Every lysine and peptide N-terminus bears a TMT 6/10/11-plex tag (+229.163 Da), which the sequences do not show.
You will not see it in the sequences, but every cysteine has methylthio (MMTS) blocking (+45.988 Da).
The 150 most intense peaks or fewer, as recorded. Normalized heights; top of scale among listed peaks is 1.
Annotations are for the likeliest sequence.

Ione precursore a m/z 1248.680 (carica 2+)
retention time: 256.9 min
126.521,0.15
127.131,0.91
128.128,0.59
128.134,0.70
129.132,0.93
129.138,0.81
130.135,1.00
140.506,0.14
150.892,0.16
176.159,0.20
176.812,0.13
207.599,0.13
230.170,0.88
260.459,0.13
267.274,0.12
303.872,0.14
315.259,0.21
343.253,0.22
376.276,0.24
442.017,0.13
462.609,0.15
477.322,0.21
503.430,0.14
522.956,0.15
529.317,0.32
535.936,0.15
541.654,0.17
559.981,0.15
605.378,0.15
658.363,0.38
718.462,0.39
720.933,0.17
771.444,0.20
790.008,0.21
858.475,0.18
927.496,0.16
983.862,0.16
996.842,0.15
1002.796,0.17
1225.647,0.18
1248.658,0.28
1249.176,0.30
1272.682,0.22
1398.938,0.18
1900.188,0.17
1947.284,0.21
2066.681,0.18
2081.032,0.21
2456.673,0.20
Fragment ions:
127.131  reporter
128.128  reporter
128.134  reporter
129.132  reporter
129.138  reporter
130.135  reporter
230.170  whole tag
315.259  a(1)+
343.253  b(1)+
376.276  y(1)+
477.322  y(2)+
529.317  b(3)+
605.378  y(3)+
658.363  b(4)+
718.462  y(4)+
771.444  b(5)+
858.475  b(6)+
927.496  b(7)-H2O+
1272.682  b(10)+
Likeliest peptide: LADEISSVIDYVEDIQTK
Assignment confidence: near certain, 99%
Calculated mass: 2495.3412 Da; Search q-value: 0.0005; Protein: Laminin subunit alpha-2 (LAMA2, G1SX80); Position in protein: 1849-1866; Neutral mass: 2495.345 Da; Stretches of unproven order: A2-D3, S7-D10, Y11-D14

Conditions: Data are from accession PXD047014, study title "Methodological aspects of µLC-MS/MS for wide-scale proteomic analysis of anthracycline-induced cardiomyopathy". organism=Oryctolagus cuniculus. The sample: strain: New Zealand White; material: left ventricular myocardium; tmt channels: daunorubicin-treated and saline control, 3 animals each. Peptides were produced with trypsin as the protease. Fragmentation by HCD; spectra measured on Q Exactive.